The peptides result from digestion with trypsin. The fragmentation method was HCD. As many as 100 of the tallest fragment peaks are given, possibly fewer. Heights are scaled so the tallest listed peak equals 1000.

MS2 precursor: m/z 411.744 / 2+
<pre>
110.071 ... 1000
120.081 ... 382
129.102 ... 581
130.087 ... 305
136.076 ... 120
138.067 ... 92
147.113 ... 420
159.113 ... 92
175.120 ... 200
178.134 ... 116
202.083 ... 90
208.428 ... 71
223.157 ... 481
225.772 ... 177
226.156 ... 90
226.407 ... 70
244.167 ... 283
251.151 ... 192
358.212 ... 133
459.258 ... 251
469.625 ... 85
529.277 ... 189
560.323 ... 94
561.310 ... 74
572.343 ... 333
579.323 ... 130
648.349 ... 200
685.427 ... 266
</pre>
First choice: HILTGGPK
Est. probability: 99%
Alternative assignments: none
Mods: none
Calculated monoisotopic mass: 821.4759 Da
Share of listed intensity explained: 70%
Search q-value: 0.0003
Precursor neutral mass: 821.473 Da
Order not shown by the fragments: none
Annotation: 110.071 -> Imm-H, 129.102 -> y1-H2O, 130.087 -> y1-NH3, 147.113 -> y1, 223.157 -> a2, 226.156 -> y2-H2O, 244.167 -> y2, 251.151 -> b2, 358.212 -> y4, 459.258 -> y5, 561.310 -> b6-H2O, 572.343 -> y6, 579.323 -> b6, 685.427 -> y7